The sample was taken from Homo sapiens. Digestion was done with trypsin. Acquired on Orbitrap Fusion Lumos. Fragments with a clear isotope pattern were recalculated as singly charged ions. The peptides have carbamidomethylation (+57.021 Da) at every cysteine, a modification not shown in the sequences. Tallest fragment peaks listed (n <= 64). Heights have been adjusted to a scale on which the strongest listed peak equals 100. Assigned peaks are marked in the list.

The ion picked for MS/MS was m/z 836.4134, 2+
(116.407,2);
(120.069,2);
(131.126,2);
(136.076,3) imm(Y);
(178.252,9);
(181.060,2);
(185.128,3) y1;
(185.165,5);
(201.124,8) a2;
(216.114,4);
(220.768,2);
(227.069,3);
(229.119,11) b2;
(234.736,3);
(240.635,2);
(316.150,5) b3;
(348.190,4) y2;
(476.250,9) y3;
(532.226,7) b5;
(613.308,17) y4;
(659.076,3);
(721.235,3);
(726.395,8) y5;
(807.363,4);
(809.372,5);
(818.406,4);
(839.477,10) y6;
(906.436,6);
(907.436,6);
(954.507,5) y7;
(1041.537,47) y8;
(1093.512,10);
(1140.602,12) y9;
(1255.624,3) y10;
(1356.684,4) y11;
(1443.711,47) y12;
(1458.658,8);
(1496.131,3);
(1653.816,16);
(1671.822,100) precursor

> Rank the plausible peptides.
VESTDVSDLLHQYR(+10.01), probability 99%

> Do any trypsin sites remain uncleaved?
Missed sites: 0.

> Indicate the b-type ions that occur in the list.
b2, b3 and b5.

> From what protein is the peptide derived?
Proteasome subunit beta type-8 (PSMB8, P28062), residues 259 to 272.